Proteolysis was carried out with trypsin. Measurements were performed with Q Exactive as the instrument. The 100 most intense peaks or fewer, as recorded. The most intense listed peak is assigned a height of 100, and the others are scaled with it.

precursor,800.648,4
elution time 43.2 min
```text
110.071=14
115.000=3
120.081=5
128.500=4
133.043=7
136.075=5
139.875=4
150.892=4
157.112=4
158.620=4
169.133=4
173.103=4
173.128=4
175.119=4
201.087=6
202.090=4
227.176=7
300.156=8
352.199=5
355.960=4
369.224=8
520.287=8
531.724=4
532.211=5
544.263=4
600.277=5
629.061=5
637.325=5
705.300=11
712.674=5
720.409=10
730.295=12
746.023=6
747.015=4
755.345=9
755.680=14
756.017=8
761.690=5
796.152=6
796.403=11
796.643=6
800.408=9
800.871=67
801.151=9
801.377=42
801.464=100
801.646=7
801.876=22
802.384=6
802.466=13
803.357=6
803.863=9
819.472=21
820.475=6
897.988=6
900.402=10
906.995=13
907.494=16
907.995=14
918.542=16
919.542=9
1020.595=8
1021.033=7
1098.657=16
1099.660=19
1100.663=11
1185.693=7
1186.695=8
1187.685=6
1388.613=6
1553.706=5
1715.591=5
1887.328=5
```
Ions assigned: 819.472 (y7), 918.542 (y8), 110.071 (Imm-H), 730.295 (b6), 705.300 (b12²⁺), 796.403 (prec-NH3⁴⁺), 720.409 (y6), 900.402 (b8), 919.542 (y8+i), 803.863 (b14²⁺+i), 520.287 (y4), 133.043 (Imm-C(cam)), 803.357 (b14²⁺), 820.475 (y7+i), 796.152 (prec-H2O⁴⁺), 352.199 (internal HTI), 120.081 (Imm-F), 175.119 (y1)
Ranking: {"SC[Carbamidomethyl]RPNDVAC[Carbamidomethyl]VLDPVHTISHTVVSLPTFR and a sodium ion in place of a proton (+21.982 Da), position not fixed by the fragments": "40%"}